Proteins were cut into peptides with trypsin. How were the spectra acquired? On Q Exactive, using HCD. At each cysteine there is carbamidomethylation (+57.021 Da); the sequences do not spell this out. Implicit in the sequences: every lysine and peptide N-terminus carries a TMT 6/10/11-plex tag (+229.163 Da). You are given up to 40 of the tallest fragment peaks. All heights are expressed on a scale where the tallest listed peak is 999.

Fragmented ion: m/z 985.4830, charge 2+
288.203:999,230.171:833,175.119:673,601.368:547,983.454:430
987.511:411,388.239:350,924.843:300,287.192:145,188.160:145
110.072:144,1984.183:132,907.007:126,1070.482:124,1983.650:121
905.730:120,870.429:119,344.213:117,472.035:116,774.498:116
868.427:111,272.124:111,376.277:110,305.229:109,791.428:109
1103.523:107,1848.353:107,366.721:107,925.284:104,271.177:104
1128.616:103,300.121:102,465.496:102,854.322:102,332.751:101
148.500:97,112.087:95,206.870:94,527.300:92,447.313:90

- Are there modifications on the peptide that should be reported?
  No, nothing to report.

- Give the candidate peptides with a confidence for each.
  GTYTTDDSPSDIAEIR
Match probability: 99%

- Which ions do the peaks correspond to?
  175.119: y1 +R | 288.203: y2 +I | 601.368: y5 +IAE | 987.511: y9 | 287.192: b1 +G | 388.239: b2 +T | 868.427: b6 | 983.454: b7 +D | 1070.482: b8 +S | 271.177: y2-NH3 | 272.124: internal SPS | 300.121: internal DSP | 112.087: imm(R-NH3) | 230.171: whole tag

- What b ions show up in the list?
  b1, b2, b6, b7 and b8.

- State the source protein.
  E3 ubiquitin-protein ligase MYCBP2 (Mycbp2, Q7TPH6), residues 1798 to 1813.

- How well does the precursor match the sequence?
  Against the calculated m/z of 985.4812, the error is +1.8 ppm.